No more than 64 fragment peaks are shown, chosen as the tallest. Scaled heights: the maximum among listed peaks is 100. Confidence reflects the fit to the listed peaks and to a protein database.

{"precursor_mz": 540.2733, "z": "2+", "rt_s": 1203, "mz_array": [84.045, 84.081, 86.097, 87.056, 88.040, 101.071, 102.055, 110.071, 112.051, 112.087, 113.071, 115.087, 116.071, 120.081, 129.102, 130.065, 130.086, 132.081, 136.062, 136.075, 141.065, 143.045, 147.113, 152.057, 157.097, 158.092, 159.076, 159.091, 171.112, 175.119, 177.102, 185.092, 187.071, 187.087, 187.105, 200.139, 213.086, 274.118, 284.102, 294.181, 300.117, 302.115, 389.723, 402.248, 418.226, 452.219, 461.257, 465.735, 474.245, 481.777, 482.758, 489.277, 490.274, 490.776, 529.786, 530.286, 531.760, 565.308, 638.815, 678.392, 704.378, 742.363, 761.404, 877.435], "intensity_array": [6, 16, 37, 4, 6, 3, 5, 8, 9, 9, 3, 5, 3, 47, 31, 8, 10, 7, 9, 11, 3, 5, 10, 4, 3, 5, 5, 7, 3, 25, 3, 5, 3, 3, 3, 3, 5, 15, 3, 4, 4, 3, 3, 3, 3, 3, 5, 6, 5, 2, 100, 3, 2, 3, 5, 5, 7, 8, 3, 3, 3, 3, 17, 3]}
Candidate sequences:
1) DWGRLNYR - 98%
Chemical formula: C48H70N16O13
Theoretical neutral mass: 1078.5308 Da
Error: +1.1 ppm
Protein: TonB-dependent outer membrane receptor ChvT (chvT, A0A0H3CCA6)
Residues: 940-947
Species: Caulobacter vibrioides
Measured neutral mass: 1078.532 Da
Residues the ladder does not order: G3-R4
Explained peaks: 175.119 [y1]; 452.219 [y3]; 565.308 [y4]; 389.723 [y6(2+)]; 482.758 [y7(2+)]; 302.115 [b2]; 742.363 [b6]; 158.092 [y1-NH3]; 704.378 [y5-NH3]; 761.404 [y6-NH3]; 474.245 [y7-NH3(2+)]; 284.102 [b2-H2O]; 88.040 [a1]; 274.118 [a2]; 531.760 [prec-NH3(2+)]; 86.097 [imm L/I]; 87.056 [imm N]; 112.087 [imm R-NH3]; 136.075 [imm Y]; 159.091 [imm W]

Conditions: Species sampled: Caulobacter vibrioides NA1000. Conditions of this sample: strain: NA1000; material: cells; genotype: wild type; time: exponential phase; medium: PYE; extract: SCX fraction, IMAC phosphopeptide enrichment. The sample was digested using trypsin. Peptides were fragmented with HCD and the spectra were recorded on Q Exactive.